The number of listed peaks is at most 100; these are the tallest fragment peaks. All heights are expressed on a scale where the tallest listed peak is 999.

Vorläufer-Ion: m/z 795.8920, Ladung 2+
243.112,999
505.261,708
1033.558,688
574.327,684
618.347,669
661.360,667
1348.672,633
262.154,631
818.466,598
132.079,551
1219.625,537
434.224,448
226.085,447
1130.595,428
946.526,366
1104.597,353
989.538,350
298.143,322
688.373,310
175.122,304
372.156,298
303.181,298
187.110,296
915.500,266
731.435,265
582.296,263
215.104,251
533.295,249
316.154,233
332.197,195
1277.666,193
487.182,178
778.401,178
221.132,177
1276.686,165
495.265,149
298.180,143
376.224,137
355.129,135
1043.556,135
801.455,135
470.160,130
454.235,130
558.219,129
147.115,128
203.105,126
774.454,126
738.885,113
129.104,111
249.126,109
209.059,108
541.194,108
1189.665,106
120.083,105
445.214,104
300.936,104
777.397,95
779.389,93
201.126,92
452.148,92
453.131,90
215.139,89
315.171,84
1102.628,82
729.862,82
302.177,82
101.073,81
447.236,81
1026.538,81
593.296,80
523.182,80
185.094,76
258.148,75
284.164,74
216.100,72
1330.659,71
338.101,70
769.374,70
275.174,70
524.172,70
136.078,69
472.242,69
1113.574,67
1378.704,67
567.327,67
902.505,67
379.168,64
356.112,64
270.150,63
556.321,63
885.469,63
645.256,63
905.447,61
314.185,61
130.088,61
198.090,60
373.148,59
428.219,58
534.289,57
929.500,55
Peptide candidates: {"NQEDASQSILAMQR": "99%"}
Molecular formula: C63H107N21O25S
Calculated monoisotopic mass: 1589.7468 Da
Mass error: +14.2 ppm
Backbone bonds with an ion: 12 of 13
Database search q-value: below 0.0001
Measured neutral mass: 1589.769 Da
Stretches of unproven order: N1-Q2
Fragment ions: [(175.122, "y1"), (303.181, "y2"), (434.224, "y3"), (505.261, "y4"), (618.347, "y5"), (731.435, "y6"), (818.466, "y7"), (946.526, "y8"), (1033.558, "y9"), (1104.597, "y10"), (1219.625, "y11"), (1348.672, "y12"), (243.112, "b2"), (372.156, "b3"), (487.182, "b4"), (558.219, "b5"), (645.256, "b6"), (929.500, "y8-NH3"), (1330.659, "y12-H2O"), (729.862, "y13-H2O(2+)"), (226.085, "b2-NH3"), (355.129, "b3-NH3"), (470.160, "b4-NH3"), (541.194, "b5-NH3"), (198.090, "int SQ-H2O"), (201.126, "int SI"), (216.100, "int SQ"), (101.073, "Q immonium")]

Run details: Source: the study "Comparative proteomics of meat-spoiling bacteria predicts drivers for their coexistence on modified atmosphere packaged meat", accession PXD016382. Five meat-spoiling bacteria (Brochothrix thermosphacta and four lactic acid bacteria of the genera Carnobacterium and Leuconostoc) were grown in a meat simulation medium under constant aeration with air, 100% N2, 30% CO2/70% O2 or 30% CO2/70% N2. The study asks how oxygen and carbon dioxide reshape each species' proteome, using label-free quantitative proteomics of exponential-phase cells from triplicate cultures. Recorded for this sample: material: bacterial cells; medium: meat simulation medium; time: exponential growth phase. Protein digestion was performed with trypsin. The instrument in this experiment was Q Exactive HF-X; ions were fragmented by HCD.